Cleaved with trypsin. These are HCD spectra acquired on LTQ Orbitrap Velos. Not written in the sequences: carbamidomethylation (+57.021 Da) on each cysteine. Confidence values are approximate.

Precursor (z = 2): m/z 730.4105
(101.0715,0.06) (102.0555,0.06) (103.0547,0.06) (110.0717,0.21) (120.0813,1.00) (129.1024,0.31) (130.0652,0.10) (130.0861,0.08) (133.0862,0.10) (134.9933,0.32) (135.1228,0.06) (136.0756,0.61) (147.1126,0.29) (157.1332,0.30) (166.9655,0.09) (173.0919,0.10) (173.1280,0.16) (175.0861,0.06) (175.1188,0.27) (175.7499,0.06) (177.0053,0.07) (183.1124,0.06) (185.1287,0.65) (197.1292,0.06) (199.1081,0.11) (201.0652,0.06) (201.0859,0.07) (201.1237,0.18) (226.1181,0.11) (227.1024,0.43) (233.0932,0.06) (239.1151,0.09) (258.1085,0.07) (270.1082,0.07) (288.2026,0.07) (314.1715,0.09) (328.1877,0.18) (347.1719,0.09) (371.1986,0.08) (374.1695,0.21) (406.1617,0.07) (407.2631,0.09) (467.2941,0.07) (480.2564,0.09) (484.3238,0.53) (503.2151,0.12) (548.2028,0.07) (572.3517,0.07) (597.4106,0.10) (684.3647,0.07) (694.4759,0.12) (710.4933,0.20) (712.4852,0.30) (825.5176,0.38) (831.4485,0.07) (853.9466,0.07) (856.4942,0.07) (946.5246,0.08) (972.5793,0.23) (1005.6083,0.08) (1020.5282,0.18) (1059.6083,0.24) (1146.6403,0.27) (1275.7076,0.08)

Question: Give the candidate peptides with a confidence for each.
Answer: IAESSFDLLPVIR (99%)

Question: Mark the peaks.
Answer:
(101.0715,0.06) [?] (102.0555,0.06) [immonium E] (103.0547,0.06) [?] (110.0717,0.21) [?] (120.0813,1.00) [immonium F] (129.1024,0.31) [?] (130.0652,0.10) [?] (130.0861,0.08) [?] (133.0862,0.10) [?] (134.9933,0.32) [?] (135.1228,0.06) [?] (136.0756,0.61) [?] (147.1126,0.29) [?] (157.1332,0.30) [a2] (166.9655,0.09) [?] (173.0919,0.10) [internal-AE-CO] (173.1280,0.16) [?] (175.0861,0.06) [?] (175.1188,0.27) [y1] (175.7499,0.06) [?] (177.0053,0.07) [?] (183.1124,0.06) [?] (185.1287,0.65) [b2] (197.1292,0.06) [internal-PV] (199.1081,0.11) [?] (201.0652,0.06) [?] (201.0859,0.07) [internal-AE] (201.1237,0.18) [?] (226.1181,0.11) [?] (227.1024,0.43) [?] (233.0932,0.06) [?] (239.1151,0.09) [?] (258.1085,0.07) [?] (270.1082,0.07) [?] (288.2026,0.07) [y2] (314.1715,0.09) [b3] (328.1877,0.18) [?] (347.1719,0.09) [?] (371.1986,0.08) [?] (374.1695,0.21) [?] (406.1617,0.07) [?] (407.2631,0.09) [?] (467.2941,0.07) [y4-NH3] (480.2564,0.09) [?] (484.3238,0.53) [y4] (503.2151,0.12) [?] (548.2028,0.07) [?] (572.3517,0.07) [?] (597.4106,0.10) [y5] (684.3647,0.07) [?] (694.4759,0.12) [?] (710.4933,0.20) [y6] (712.4852,0.30) [?] (825.5176,0.38) [y7] (831.4485,0.07) [?] (853.9466,0.07) [?] (856.4942,0.07) [?] (946.5246,0.08) [?] (972.5793,0.23) [y8] (1005.6083,0.08) [?] (1020.5282,0.18) [?] (1059.6083,0.24) [y9] (1146.6403,0.27) [y10] (1275.7076,0.08) [y11]